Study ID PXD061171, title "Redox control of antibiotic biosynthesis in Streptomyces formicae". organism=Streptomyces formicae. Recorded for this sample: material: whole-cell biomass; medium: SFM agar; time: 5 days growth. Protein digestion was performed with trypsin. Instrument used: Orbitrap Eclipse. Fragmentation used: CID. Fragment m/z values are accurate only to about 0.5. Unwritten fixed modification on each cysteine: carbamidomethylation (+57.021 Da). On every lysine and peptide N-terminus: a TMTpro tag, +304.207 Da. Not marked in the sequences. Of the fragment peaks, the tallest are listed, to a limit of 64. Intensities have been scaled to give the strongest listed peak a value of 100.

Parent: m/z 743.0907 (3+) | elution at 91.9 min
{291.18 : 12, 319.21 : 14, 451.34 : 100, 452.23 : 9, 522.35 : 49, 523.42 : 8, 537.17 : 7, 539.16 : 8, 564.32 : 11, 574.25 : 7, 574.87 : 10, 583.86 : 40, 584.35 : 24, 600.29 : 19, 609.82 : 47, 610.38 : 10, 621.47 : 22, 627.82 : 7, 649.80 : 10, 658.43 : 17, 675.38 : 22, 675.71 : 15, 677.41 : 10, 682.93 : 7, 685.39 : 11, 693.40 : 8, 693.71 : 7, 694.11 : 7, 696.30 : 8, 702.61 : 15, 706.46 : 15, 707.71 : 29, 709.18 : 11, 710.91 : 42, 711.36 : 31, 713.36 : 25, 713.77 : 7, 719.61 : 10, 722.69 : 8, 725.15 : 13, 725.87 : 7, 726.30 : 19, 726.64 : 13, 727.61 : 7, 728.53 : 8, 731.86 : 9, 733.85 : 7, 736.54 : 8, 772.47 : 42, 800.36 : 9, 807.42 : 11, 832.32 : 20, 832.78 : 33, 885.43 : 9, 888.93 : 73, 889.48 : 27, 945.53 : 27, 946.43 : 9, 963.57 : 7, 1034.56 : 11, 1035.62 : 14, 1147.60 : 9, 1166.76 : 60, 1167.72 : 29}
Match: SSVTVNLAAAMAADGLK
Estimated confidence: 90%
Modified residues: only the fixed ones | Elemental formula: C84[13C]14H169N21[15N]4O30S | Error: -1.6 ppm | Explained intensity: 34% | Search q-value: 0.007 | Protein match: Iron-sulfur cluster carrier protein (KY5_5259c, A0A291QFI3) | Location: 126-142 | Protein's organism: Streptomyces formicae | Precursor neutral mass: 2226.250 Da | Residues the ladder does not order: S1-V5, N6-A8
Peak labels: 451.34: y1 | 452.23: y1 13C | 539.16: b8(2+) | 564.32: y2 | 574.25: b9(2+) | 609.82: b10(2+) | 621.47: y3 | 675.38: b11(2+) | 710.91: b12(2+) | 725.87: y12(2+) | 736.54: y4 | 807.42: y5 | 832.78: b15(2+) | 888.93: b16(2+) | 1147.60: b9